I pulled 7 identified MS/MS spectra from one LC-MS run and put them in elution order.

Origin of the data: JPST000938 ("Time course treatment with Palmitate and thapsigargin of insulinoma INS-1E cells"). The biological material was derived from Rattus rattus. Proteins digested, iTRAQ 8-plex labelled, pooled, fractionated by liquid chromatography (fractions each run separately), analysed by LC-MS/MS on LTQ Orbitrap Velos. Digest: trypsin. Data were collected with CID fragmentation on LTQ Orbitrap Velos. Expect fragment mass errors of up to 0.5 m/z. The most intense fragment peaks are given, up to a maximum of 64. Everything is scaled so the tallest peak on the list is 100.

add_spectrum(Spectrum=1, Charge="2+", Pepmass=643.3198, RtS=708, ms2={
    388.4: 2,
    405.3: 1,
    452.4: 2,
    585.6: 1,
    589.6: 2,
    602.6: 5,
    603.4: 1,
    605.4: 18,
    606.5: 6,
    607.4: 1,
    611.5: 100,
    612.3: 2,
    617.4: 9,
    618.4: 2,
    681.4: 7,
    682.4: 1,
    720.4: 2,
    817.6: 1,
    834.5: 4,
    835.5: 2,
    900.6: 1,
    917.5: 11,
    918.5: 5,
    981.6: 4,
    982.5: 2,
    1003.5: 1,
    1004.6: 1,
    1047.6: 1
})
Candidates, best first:
- [iTRAQ8plex]-M[Oxidation]NDSLTER (prob. 0.90)
Precursor error: -2.8 ppm; Stretches of unproven order: N2-D3, S4-L5, E7-R8
Peak labels: 405.3 is y3 | 605.4 is y5 | 834.5 is y7 | 681.4 is b3 | 982.5 is b6 | 606.5 is y5+i | 682.4 is b3+i | 835.5 is y7+i

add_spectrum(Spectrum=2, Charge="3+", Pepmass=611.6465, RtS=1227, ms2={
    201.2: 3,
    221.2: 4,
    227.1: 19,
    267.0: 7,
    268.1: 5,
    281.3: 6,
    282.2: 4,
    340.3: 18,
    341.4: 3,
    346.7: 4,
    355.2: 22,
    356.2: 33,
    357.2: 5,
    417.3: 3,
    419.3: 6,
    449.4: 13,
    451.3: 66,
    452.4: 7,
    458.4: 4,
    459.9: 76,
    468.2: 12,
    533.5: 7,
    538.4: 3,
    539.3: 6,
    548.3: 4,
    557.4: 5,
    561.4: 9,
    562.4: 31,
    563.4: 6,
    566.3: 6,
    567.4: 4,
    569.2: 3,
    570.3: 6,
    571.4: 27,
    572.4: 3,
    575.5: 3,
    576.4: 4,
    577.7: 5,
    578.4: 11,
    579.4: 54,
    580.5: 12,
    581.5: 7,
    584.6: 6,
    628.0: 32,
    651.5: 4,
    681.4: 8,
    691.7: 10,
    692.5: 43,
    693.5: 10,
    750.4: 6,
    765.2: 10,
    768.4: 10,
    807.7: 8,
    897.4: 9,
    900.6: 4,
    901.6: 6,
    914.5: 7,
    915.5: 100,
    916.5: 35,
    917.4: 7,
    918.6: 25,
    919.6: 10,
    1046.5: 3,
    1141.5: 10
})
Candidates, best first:
- [iTRAQ8plex]-NM[Oxidation]DSM[Oxidation]PELQK[iTRAQ8plex] (prob. 0.99)
Precursor error: -5.1 ppm; Stretches of unproven order: P6-E7
Peak labels: 451.3 is y1 | 579.4 is y2 | 692.5 is y3 | 918.6 is y5 | 459.9 is y5^2 | 533.5 is y6^2 | 419.3 is b1 | 566.3 is b2 | 681.4 is b3 | 768.4 is b4 | 915.5 is b5 | 458.4 is b5^2 | 1141.5 is b7 | 571.4 is b7^2 | 628.0 is b8^2 | 691.7 is b9^2 | 561.4 is y2-H2O | 900.6 is y5-H2O | 901.6 is y5-NH3 | 548.3 is b2-H2O | 750.4 is b4-H2O | 897.4 is b5-H2O | 449.4 is b5-H2O^2 | 538.4 is a2 | 562.4 is b7-H2O^2 or y2-NH3 | 452.4 is y1+i | 580.5 is y2+i | 693.5 is y3+i | 916.5 is b5+i | 919.6 is y5+i

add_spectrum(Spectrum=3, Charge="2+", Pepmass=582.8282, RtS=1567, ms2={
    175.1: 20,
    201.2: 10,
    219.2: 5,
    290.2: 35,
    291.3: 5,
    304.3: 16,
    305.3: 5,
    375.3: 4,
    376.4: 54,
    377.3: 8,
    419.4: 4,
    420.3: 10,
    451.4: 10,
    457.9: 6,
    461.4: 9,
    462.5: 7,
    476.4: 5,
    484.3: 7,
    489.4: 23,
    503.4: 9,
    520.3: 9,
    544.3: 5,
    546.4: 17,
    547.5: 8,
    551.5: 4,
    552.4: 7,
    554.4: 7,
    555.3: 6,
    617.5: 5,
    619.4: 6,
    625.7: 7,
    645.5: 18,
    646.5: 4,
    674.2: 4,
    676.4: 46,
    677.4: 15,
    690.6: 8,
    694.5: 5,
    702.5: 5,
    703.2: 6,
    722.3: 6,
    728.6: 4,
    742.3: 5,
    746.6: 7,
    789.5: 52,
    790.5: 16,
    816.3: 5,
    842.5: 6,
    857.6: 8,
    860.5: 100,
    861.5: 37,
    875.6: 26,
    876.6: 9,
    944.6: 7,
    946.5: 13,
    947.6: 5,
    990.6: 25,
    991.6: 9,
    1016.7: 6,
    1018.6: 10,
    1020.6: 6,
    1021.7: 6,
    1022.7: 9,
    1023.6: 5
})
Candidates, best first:
- [iTRAQ8plex]-ALGVTEDR (prob. 0.99)
Precursor error: -3.0 ppm; Stretches of unproven order: none
Peak labels: 175.1 is y1 | 290.2 is y2 | 419.4 is y3 | 520.3 is y4 | 619.4 is y5 | 676.4 is y6 | 789.5 is y7 | 376.4 is b1 | 489.4 is b2 | 546.4 is b3 | 645.5 is b4 | 746.6 is b5 | 875.6 is b6 | 990.6 is b7 | 728.6 is b5-H2O | 857.6 is b6-H2O | 461.4 is a2 | 617.5 is a4 | 377.3 is b1+i | 547.5 is b3+i | 646.5 is b4+i | 677.4 is y6+i | 790.5 is y7+i | 876.6 is b6+i | 991.6 is b7+i

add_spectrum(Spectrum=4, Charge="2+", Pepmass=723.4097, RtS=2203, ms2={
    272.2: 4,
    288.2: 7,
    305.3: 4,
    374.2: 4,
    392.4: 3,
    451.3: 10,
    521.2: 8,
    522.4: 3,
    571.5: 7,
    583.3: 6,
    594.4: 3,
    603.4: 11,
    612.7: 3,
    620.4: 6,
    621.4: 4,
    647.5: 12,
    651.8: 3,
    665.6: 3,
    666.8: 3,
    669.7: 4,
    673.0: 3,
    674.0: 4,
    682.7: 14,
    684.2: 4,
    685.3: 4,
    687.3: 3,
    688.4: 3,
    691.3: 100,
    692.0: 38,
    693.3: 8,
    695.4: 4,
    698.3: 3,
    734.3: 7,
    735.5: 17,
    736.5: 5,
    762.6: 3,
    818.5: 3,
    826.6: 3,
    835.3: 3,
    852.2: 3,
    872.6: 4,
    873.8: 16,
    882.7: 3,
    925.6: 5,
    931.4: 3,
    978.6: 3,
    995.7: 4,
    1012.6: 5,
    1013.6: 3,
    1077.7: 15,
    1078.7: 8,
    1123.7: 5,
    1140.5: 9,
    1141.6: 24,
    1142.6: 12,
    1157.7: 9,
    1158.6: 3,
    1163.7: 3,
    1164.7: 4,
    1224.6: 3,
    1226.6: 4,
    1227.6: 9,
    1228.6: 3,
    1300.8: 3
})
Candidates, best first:
- [iTRAQ8plex]-SEVDM[Oxidation]LK[iTRAQ8plex] (prob. 0.90)
Precursor error: -0.6 ppm; Stretches of unproven order: M5-L6
Peak labels: 451.3 is y1 | 826.6 is y4 | 925.6 is y5 | 392.4 is b1 | 521.2 is b2 | 620.4 is b3 | 735.5 is b4 | 995.7 is b6 | 603.4 is b3-NH3 | 522.4 is b2+i | 736.5 is b4+i

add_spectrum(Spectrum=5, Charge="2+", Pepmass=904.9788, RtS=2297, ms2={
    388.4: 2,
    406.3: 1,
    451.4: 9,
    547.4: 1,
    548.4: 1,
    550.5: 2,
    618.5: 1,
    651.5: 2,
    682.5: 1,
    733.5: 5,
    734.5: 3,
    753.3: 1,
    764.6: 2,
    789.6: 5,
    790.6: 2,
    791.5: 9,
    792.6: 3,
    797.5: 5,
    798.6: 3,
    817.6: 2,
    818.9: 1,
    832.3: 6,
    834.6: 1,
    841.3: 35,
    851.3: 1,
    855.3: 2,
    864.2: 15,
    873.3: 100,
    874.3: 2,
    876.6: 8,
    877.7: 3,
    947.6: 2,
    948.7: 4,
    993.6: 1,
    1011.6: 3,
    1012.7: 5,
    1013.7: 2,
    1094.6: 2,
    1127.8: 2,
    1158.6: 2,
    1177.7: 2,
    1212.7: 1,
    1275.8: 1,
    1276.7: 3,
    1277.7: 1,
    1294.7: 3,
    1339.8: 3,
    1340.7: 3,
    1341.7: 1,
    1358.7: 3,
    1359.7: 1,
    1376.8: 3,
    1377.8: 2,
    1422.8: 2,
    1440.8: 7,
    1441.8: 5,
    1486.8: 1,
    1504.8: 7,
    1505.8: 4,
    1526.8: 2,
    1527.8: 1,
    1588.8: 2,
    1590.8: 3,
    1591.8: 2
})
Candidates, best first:
- [iTRAQ8plex]-TM[Oxidation]EDTLM[Oxidation]TVK[iTRAQ8plex] (prob. 0.90)
Precursor error: -5.0 ppm; Stretches of unproven order: T1-D4, T5-L6
Peak labels: 451.4 is y1 | 550.5 is y2 | 651.5 is y3 | 798.6 is y4 | 1012.7 is y6 | 797.5 is b4 | 1011.6 is b6 | 1158.6 is b7 | 1358.7 is b9 | 1340.7 is b9-H2O | 1013.7 is y6+i | 1341.7 is b9-H2O+i | 1359.7 is b9+i

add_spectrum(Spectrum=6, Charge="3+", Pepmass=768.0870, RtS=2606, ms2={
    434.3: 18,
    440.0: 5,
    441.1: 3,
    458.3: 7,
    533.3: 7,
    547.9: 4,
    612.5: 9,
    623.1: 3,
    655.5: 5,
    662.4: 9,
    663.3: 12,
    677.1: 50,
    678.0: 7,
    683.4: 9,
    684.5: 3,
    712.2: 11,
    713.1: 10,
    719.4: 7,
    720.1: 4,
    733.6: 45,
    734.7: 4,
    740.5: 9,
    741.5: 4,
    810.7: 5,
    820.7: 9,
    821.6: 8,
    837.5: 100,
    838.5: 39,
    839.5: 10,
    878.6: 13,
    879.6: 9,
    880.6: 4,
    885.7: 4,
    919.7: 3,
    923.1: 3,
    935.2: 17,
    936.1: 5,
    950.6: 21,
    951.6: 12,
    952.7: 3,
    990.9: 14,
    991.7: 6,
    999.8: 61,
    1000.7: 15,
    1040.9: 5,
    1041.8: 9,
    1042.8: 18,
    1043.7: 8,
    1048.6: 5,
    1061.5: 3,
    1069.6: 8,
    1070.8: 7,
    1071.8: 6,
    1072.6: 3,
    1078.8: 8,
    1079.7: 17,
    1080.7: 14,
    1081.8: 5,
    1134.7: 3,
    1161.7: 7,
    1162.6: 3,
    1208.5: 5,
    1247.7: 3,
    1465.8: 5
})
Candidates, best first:
- [iTRAQ8plex]-EVEK[iTRAQ8plex]EELPGPQGPER (prob. 0.99)
Precursor error: -1.5 ppm; Stretches of unproven order: P10-Q11, G12-P13, E14-R15
Peak labels: 458.3 is y4 | 683.4 is y6 | 740.5 is y7 | 837.5 is y8 | 950.6 is y9 | 1079.7 is y10 | 1208.5 is y11 | 885.7 is y13^2 | 935.2 is y14^2 | 434.3 is b1 | 533.3 is b2 | 662.4 is b3 | 612.5 is b5^2 | 677.1 is b6^2 | 1465.8 is b7 | 733.6 is b7^2 | 810.7 is b9^2 | 923.1 is b11^2 | 999.8 is b13^2 | 684.5 is y6+i | 741.5 is y7+i | 838.5 is y8+i | 1080.7 is y10+i

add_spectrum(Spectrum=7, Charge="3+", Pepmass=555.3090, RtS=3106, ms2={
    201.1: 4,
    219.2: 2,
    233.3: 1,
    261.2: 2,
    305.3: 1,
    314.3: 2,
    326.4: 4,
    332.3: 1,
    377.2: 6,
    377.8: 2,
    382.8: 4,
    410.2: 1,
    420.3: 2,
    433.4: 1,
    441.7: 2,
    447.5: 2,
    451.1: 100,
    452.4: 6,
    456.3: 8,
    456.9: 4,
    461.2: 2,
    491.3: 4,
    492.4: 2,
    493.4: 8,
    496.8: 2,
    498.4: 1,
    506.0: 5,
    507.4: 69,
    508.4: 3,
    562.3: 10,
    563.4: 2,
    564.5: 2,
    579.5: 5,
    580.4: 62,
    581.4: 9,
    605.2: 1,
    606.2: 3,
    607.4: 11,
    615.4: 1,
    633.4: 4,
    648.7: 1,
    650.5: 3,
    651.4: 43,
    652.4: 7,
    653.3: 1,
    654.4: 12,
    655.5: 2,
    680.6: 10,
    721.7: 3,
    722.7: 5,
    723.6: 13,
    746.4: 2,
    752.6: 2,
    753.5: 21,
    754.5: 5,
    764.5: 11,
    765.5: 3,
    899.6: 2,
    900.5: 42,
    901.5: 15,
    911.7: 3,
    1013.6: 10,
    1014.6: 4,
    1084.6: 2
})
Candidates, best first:
- [iTRAQ8plex]-DAYVM[Oxidation]IAEK[iTRAQ8plex] (prob. 0.99)
Precursor error: -3.6 ppm; Stretches of unproven order: D1-A2
Peak labels: 580.4 is y2 | 651.4 is y3 | 326.4 is y3^2 | 764.5 is y4 | 382.8 is y4^2 | 911.7 is y5 | 456.3 is y5^2 | 506.0 is y6^2 | 491.3 is b2 | 654.4 is b3 | 753.5 is b4 | 377.2 is b4^2 | 900.5 is b5 | 451.1 is b5^2 | 1013.6 is b6 | 507.4 is b6^2 | 1084.6 is b7 | 607.4 is b8^2 | 562.3 is y2-H2O | 633.4 is y3-H2O | 496.8 is y6-H2O^2 | 492.4 is b2+i | 563.4 is y2-H2O+i | 581.4 is y2+i | 652.4 is y3+i | 655.5 is b3+i | 754.5 is b4+i | 765.5 is y4+i | 901.5 is b5+i | 1014.6 is b6+i